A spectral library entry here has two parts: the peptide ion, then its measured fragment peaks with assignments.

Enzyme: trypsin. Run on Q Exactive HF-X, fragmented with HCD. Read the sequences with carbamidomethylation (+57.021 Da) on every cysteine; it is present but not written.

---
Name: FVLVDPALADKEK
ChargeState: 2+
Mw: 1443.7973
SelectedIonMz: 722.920
ions:
  120.08: 31  # immonium F
  129.10: 9  # y1-H2O
  147.11: 8  # y1
  173.13: 74
  185.17: 18  # internal VL-CO
  201.13: 40
  213.16: 15  # internal VL
  219.15: 84  # a2
  227.18: 5
  229.12: 6
  231.10: 4
  234.15: 6
  241.09: 5
  247.15: 100  # b2
  259.10: 13
  284.13: 4  # internal DPA
  300.92: 5
  309.18: 5
  315.21: 4
  328.19: 23  # internal LVD
  330.17: 9
  347.23: 9
  360.23: 50  # b3
  379.73: 4
  397.21: 4  # internal DPAL
  404.26: 8  # y3
  411.23: 4
  431.31: 7  # a4
  436.25: 11  # y8^2
  459.21: 9
  459.30: 5  # b4
  468.25: 5  # internal PALAD
  476.28: 9
  493.77: 11  # y9^2
  519.28: 6  # y4
  543.30: 4  # y10^2
  553.38: 6
  574.33: 5  # b5
  590.32: 10  # y5
  596.35: 5  # internal PALADK
  599.85: 16  # y11^2
  703.41: 6  # y6
  725.39: 5
  746.41: 5
  757.46: 23
  758.46: 28
  774.45: 5  # y7
  778.49: 6
  853.49: 4  # y8-H2O
  857.90: 4
  861.44: 6
  871.50: 81  # y8
  873.49: 23
  877.56: 6
  960.60: 5
  978.61: 5
  985.58: 4
  986.54: 51  # y9
  990.49: 4
  1085.60: 29  # y10
  1091.54: 8
  1115.62: 8
  1198.68: 25  # y11
  1244.66: 19
Confidence in the match: firm, 99%

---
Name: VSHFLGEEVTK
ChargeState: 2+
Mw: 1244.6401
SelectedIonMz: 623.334
ions:
  101.07: 9
  101.11: 7  # immonium K
  102.06: 7  # immonium E
  110.07: 17  # immonium H
  129.10: 100  # y1-H2O
  130.09: 17  # y1-NH3
  136.08: 11
  147.11: 42  # y1
  171.12: 9
  175.12: 5
  197.13: 8
  200.14: 9
  214.16: 6
  216.10: 9
  218.15: 40
  222.13: 7
  228.14: 8
  239.15: 15
  240.14: 17
  242.12: 9
  244.10: 11
  248.16: 9  # y2
  257.17: 8
  306.16: 8  # b3-H2O
  310.12: 5
  317.22: 17
  324.17: 13  # b3
  357.18: 5
  406.24: 6
  439.24: 5
  455.77: 8
  471.24: 6  # b4
  499.28: 8
  500.26: 50
  530.29: 22  # y9^2
  549.83: 13
  552.25: 5
  573.80: 10  # y10^2
  584.81: 6
  602.30: 17
  605.38: 6
  613.35: 10
  614.38: 24
  662.34: 9  # y6
  727.40: 18
  745.48: 7
  775.43: 13  # y7
  811.47: 6
  873.45: 17
  874.53: 10
  875.53: 13
  890.46: 16
  922.50: 16  # y8
  927.55: 10
  928.55: 19
  987.60: 18
  988.61: 39
  1027.62: 12
  1076.52: 6
  1098.66: 10
  1099.65: 10
  1115.69: 5
  1116.67: 23
  1133.55: 16
Confidence in the match: firm, 99%

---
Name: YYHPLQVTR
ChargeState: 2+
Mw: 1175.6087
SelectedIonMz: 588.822
ions:
  110.07: 67  # immonium H
  129.10: 22
  130.09: 11
  136.08: 29  # immonium Y
  147.11: 24
  155.08: 21
  173.13: 28  # internal VT-CO
  175.12: 16  # y1
  201.13: 10  # internal VT
  226.16: 4
  231.10: 5
  235.12: 5  # internal HP
  244.17: 27
  249.16: 5
  268.17: 6
  299.14: 12  # a2
  301.13: 8  # internal YH
  302.10: 6
  317.22: 9
  329.19: 8  # internal QVT
  341.19: 6
  344.15: 6
  345.15: 16
  357.22: 7  # y6^2
  358.21: 13  # y3-NH3
  359.25: 21
  360.22: 7
  377.23: 8
  385.09: 5
  386.22: 13
  405.23: 8
  414.28: 9
  416.75: 17  # y7-H2O^2
  420.21: 6
  422.73: 8
  425.75: 33  # y7^2
  442.27: 6  # internal LQVT
  446.19: 12  # b3-H2O
  454.73: 15
  455.21: 5
  455.27: 4
  457.27: 6
  464.20: 39  # b3
  474.27: 11
  503.30: 5  # y4
  507.78: 5
  539.29: 4
  539.78: 4
  540.29: 7
  544.32: 4
  556.31: 34
  570.29: 11
  572.28: 5
  579.30: 4
  579.80: 5
  608.32: 6
  616.39: 6  # y5
  707.38: 10
  713.44: 100  # y6
  771.38: 11
  844.44: 7
  850.50: 12  # y7
  908.44: 8
  976.40: 14
Confidence in the match: firm, 99%

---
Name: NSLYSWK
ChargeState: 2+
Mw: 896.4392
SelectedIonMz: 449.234
ions:
  104.05: 7
  110.07: 6
  115.05: 11
  120.08: 62
  129.07: 13
  129.10: 25  # y1-H2O
  130.09: 20  # y1-NH3
  136.08: 29  # immonium Y
  143.12: 11
  147.11: 37  # y1
  153.07: 6
  156.08: 13
  157.06: 24
  159.09: 30  # immonium W
  170.09: 23
  173.13: 22  # internal SL-CO
  174.09: 41  # a2
  175.12: 23
  181.06: 6
  183.12: 10  # internal SL-H2O
  184.07: 10  # b2-H2O
  201.13: 9  # internal SL
  202.09: 30  # b2
  211.11: 9
  216.10: 7
  218.10: 11
  246.13: 6  # internal SW-CO
  249.13: 11
  251.11: 15  # internal YS
  253.13: 18
  258.15: 6
  269.16: 6
  270.15: 13
  272.18: 9
  274.12: 8  # internal SW
  297.16: 11  # b3-H2O
  315.17: 12  # b3
  322.19: 14
  333.20: 41  # y2
  364.19: 8  # internal SLY
  374.18: 10
  397.21: 8
  417.20: 10
  417.72: 17
  419.18: 8
  420.23: 61  # y3
  432.21: 6
  439.13: 7
  456.30: 8
  464.20: 9
  508.27: 7
  524.27: 15
  565.29: 9  # y4-H2O
  583.30: 100  # y4
  603.37: 15
  611.27: 26
  635.31: 10
  637.36: 9
  652.33: 29
  696.38: 41  # y5
  729.47: 7
  783.41: 24  # y6
  793.37: 36
  797.40: 11
Confidence in the match: firm, 99%